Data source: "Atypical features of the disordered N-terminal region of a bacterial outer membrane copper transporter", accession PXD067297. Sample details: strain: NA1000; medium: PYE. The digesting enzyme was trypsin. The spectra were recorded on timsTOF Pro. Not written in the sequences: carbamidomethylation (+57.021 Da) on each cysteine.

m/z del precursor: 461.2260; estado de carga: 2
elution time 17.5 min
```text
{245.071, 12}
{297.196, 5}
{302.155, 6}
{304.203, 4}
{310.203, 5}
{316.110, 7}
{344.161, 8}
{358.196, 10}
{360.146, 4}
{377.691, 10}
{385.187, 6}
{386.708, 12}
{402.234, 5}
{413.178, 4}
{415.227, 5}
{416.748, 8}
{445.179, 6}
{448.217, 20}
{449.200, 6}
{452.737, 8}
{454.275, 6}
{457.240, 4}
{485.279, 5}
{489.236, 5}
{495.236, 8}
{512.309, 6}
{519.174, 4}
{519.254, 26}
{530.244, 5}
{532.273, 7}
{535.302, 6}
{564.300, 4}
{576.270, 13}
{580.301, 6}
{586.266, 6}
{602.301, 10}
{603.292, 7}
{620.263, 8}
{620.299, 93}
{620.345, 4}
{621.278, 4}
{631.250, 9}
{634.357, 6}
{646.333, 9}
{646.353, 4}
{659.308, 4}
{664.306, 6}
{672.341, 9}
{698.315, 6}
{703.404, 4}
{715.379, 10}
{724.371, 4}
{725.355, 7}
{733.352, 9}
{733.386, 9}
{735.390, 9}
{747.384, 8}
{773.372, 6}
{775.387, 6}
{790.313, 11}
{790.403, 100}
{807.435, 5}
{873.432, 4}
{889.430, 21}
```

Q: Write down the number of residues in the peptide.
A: It has 9 residues.

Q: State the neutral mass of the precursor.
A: The value is 920.437 Da, the product of (m/z − 1.00728) and 2.

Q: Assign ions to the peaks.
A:
| m/z | ion |
|---|---|
| 448.217 | y_4 |
| 519.254 | y_5 +A |
| 620.299 | y_6 +T |
| 733.386 | y_7 +L |
| 790.403 | y_8 +G |
| 302.155 | b_3 +MGL |
| 344.161 | y_3-NH3 |
| 715.379 | y_7-H2O |
| 358.196 | y_7-H2O^2+ |
| 773.372 | y_8-NH3 |
| 385.187 | b_4-H2O |

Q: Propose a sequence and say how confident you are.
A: MGLTASADR
ID confidence: 99%

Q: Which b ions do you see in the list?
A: b3.

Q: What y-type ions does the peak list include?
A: y4, y5, y6, y7 and y8.